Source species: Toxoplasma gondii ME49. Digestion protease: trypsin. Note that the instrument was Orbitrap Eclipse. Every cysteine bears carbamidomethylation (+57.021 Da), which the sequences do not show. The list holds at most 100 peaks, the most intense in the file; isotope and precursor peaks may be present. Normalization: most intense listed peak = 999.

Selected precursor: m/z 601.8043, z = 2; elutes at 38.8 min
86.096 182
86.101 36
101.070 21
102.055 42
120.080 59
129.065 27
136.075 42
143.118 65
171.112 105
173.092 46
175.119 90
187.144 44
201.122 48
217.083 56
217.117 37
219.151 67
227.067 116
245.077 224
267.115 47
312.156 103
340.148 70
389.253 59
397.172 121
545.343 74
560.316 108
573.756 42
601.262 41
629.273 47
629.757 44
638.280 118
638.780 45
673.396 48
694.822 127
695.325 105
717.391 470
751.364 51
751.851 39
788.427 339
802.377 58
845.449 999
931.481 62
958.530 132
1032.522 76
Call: EDIGADGGVITR
Est. probability: 0.99
Calculated monoisotopic mass: 1201.5939 Da | Protein match: NOL1/NOP2/sun family protein (TGME49_288530, S8EZR0) | Position in protein: 255-266 | Order taken from the database: E1-D2, D6-G7, G8-V9, I10-T11
Peak annotations:
y1 +R: 175.119
y3 +IT: 389.253
y5 +GV: 545.343
y7 +DG: 717.391
y8 +A: 788.427
y9 +G: 845.449
y10 +I: 958.530
b2 +ED: 245.077
b2-H2O: 227.067
b3-H2O: 340.148
b4-H2O: 397.172
a1: 102.055
a2: 217.083
internal GA-CO: 101.070
internal GA: 129.065
internal IG-CO: 143.118
internal IG: 171.112
immonium L/I: 86.096